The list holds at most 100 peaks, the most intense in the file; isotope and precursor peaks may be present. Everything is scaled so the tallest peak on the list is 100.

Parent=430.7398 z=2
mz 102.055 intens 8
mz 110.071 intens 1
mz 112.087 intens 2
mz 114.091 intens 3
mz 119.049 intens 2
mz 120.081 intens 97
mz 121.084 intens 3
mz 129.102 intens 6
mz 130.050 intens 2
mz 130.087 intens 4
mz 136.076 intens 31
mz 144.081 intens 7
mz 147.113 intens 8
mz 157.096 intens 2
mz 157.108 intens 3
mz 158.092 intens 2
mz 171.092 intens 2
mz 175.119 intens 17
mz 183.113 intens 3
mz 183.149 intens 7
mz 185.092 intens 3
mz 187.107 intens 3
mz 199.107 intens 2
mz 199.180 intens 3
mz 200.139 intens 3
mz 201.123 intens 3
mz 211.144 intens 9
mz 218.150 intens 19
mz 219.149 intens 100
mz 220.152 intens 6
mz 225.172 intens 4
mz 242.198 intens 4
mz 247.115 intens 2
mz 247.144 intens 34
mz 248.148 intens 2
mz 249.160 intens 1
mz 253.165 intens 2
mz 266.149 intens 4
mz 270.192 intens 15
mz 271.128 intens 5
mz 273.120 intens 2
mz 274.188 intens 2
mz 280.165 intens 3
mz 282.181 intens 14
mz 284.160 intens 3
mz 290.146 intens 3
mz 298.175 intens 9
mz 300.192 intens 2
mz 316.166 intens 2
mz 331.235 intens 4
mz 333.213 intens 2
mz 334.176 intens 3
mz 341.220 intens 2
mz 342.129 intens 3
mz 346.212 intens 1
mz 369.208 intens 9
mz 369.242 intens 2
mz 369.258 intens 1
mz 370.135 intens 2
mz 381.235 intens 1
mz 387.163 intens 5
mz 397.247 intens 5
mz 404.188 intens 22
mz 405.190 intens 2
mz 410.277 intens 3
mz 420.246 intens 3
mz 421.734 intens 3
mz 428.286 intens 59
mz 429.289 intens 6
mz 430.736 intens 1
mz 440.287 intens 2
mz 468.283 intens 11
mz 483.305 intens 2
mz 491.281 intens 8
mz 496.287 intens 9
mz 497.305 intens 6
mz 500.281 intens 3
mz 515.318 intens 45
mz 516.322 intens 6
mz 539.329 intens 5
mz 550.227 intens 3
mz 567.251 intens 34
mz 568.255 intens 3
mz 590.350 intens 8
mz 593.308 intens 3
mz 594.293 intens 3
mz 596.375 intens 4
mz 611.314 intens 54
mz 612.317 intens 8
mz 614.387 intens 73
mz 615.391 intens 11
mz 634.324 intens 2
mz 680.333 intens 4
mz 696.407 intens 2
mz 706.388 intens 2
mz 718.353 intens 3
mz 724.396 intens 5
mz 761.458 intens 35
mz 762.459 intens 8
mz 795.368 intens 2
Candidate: [Formyl]-IEVASSVK (prob. 40%)
Labelled peaks:
102.055 immonium E
114.091 a1
129.102 y1-18
130.087 y1-17
147.113 y1
271.128 b2
333.213 y3
420.246 y4
421.734 p-18^2
430.736 p^2
491.281 y5
590.350 y6

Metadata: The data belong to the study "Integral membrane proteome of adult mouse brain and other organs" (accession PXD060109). The sample was sourced from Mus musculus. enzyme=trypsin.